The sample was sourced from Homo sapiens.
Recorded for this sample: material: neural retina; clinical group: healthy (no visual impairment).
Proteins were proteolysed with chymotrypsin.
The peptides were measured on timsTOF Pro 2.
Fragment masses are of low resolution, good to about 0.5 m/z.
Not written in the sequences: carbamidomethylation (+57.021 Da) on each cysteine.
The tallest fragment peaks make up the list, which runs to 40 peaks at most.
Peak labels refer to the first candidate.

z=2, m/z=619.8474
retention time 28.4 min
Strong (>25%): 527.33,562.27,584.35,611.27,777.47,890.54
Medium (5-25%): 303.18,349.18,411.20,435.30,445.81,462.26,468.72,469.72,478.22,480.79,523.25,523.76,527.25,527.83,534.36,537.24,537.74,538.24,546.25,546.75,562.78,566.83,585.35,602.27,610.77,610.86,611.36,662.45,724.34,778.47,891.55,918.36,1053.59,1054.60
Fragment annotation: 349.18 [b3]; 435.30 [y3]; 445.81 [y7(2+)]; 462.26 [b4]; 480.79 [b8(2+)]; 527.33 [y8(2+)]; 534.36 [y4]; 584.35 [y9(2+)]; 610.77 [prec-H2O(2+)]; 662.45 [y5]; 777.47 [y6]; 778.47 [y6 iso1]; 890.54 [y7]; 891.55 [y7 iso1]; 1053.59 [y8]; 1054.60 [y8 iso1]
Potential peptides:
#1 ANYIDKVRFL	0.99
Elemental formula: C58H91N15O15; Calculated monoisotopic mass: 1237.6819 Da; Intensity explained: 55%; Cleavages seen: 8 of 9; Protein match: Vimentin (VIM, P08670); Organism: Homo sapiens; Order taken from the database: F9-L10